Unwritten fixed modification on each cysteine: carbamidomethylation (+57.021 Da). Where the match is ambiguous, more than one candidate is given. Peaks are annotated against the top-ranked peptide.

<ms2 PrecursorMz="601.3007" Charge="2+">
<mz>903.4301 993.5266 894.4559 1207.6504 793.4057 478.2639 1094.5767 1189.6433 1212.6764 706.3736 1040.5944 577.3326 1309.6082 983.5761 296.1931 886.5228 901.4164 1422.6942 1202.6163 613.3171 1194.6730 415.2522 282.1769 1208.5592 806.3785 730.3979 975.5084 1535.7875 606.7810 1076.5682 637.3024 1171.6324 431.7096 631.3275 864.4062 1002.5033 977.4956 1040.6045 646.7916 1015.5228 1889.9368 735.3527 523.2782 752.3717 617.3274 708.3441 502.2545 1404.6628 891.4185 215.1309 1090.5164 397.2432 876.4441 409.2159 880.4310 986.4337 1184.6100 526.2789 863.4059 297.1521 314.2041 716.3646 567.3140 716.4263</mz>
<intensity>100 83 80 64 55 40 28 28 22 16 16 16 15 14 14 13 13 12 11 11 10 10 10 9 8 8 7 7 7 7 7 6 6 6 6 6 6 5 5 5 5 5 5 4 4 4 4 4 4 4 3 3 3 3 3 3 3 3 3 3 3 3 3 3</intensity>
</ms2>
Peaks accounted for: -
First choice: unidentified
Precursor neutral mass: 1200.587 Da

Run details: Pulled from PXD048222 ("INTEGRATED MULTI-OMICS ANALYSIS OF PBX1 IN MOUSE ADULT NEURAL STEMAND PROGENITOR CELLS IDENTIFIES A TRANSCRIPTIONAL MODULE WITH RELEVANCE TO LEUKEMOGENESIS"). The sample was taken from Mus musculus. Digested with trypsin. Spectra from timsTOF Pro 2. Processing: isotope clusters collapsed and converted to charge 1; other peaks left as measured.